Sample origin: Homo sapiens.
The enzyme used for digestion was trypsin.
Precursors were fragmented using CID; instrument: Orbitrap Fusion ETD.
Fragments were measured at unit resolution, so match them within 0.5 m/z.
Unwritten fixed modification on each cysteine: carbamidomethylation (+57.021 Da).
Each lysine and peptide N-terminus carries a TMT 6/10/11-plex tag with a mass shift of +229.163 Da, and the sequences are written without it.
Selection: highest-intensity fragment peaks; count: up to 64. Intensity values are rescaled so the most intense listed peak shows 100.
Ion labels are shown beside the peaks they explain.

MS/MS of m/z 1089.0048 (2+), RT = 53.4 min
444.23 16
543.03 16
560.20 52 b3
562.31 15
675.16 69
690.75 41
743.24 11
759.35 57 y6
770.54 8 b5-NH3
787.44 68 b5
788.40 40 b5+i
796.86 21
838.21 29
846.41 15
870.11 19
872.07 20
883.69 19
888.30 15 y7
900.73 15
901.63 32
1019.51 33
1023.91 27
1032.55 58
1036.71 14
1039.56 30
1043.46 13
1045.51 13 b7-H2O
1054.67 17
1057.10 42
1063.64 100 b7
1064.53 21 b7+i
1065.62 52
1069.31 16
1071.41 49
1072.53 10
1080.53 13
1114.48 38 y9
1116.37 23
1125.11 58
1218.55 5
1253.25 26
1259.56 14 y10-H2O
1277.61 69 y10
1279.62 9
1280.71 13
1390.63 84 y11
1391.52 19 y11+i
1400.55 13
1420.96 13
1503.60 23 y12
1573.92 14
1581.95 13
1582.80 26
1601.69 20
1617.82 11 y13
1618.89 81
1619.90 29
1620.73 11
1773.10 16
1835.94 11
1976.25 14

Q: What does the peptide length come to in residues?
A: 16 residues in total.

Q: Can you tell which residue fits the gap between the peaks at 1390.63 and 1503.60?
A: The step is 112.97; leucine or isoleucine (L/I) has residue mass 113.08 and matches it.

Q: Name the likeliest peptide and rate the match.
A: NTDNIIYPEEYSSCSR (very high)